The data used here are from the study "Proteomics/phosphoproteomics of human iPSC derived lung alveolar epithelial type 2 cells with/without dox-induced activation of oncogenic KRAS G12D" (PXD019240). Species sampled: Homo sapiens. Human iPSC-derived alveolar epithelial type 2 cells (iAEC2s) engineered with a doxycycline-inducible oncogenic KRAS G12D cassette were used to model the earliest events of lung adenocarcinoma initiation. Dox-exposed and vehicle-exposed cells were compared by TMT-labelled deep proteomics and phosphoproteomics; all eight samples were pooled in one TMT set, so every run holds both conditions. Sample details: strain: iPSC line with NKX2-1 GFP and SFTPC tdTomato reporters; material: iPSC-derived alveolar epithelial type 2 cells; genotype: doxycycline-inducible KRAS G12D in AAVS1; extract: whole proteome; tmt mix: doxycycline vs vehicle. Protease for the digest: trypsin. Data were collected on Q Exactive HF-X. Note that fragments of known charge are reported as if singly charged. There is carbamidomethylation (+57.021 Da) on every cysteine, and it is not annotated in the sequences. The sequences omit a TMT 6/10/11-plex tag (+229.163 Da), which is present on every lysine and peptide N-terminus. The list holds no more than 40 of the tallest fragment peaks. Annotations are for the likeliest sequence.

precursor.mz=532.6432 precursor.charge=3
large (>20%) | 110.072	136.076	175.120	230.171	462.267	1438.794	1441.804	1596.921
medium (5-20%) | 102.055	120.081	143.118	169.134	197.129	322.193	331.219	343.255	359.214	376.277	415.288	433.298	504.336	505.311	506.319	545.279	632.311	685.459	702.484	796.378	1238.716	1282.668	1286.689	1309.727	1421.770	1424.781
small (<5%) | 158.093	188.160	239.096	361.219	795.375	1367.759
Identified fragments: y1+ +R (175.120), y4+ +GKL (702.484), b1+ +E (359.214), b3+ +GE (545.279), b4+ +S (632.311), b5+ +Y (795.375), y1-NH3+ (158.093), y4-NH3+ (685.459), a1+ (331.219), imm E (102.055), imm Y (136.076), whole tag (230.171)
Possible peptides:
1. EGESYVGKLR 0.99
Precursor error: -0.4 ppm; Explained intensity: 33%; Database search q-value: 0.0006; From protein: Tubby-related protein 3 (TULP3, O75386); Taxon: Homo sapiens; Observed mass: 1594.908 Da